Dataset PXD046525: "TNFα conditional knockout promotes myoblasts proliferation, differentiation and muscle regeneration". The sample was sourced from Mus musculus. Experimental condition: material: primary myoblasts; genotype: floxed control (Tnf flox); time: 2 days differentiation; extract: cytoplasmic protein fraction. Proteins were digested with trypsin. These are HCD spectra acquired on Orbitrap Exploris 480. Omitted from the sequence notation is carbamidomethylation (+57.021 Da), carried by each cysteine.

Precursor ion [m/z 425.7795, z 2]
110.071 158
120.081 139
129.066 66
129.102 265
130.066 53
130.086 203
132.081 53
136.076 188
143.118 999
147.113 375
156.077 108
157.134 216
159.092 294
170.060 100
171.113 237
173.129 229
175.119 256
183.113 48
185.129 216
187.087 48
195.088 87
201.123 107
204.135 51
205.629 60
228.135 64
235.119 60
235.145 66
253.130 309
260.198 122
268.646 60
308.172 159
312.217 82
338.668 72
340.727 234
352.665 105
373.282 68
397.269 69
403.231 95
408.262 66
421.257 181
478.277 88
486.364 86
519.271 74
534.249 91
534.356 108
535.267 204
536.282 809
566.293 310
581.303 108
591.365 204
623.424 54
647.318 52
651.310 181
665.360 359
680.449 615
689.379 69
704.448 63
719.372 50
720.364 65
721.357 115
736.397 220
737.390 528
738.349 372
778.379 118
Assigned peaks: 147.11: y1, 260.20: y2, 373.28: y3, 486.36: y4, 623.42: y5, 312.22: y5(2+), 680.45: y6, 340.73: y6(2+), 397.27: y7(2+), 171.11: b2, 228.14: b3, 478.28: b5, 591.37: b6, 704.45: b7, 129.10: y1-H2O, 130.09: y1-NH3, 143.12: a2, 308.17: IGH internal, 421.26: IGHL internal, 110.07: immonium H
Peptide: GIGHLLLK - 99%
PTMs: none | Formula: C40H71N11O9 | Mass error: +1.0 ppm | Backbone bonds with an ion: 7 of 7 | Protein match: D-glutamate cyclase, mitochondrial (Dglucy, Q8BH86) | Organism: Mus musculus | Observed mass: 849.544 Da